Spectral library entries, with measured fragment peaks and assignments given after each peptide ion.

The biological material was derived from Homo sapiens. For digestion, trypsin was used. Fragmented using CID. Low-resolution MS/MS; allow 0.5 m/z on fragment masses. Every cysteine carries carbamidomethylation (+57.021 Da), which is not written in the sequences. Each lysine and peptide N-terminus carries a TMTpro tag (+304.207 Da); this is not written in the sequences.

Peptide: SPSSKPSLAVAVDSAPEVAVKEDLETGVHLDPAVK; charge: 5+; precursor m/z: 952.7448
451.4 7 y1
548.5 11 a3 or b5^2
550.4 4 y2
671.1 4
697.3 5
718.6 42 y4
719.6 9 y4 M+1
732.4 9 b9^2
782.2 13 b10^2
792.2 4
817.8 13 b11^2
821.3 4
833.7 9 y5
867.2 10 b12^2
919.3 11 y20^3
920.3 4
921.3 4
924.8 11 b13^2
928.5 4
929.8 5
931.1 8
932.1 4
935.6 3
936.8 5
938.4 5
939.8 3
968.3 4
972.0 6
975.9 3
978.8 4
983.0 17
992.3 4
995.0 13
1003.0 4
1003.9 12 b15^2
1007.2 7
1010.2 3
1011.8 100
1012.8 6
1025.2 4
1043.1 6
1044.9 3
1053.4 4
1060.1 6
1067.0 5
1078.4 10
1093.2 4
1098.0 4
1099.0 3
1123.2 4
1130.2 5
1133.1 4
1141.0 9 b25^3
1146.4 3
1151.0 17
1152.3 29
1179.6 4
1193.8 7
1222.7 8 y30^3 or y9-NH3
1226.7 6
1281.1 4
1296.4 4
1348.7 5
1378.6 5
Assignment confidence: confident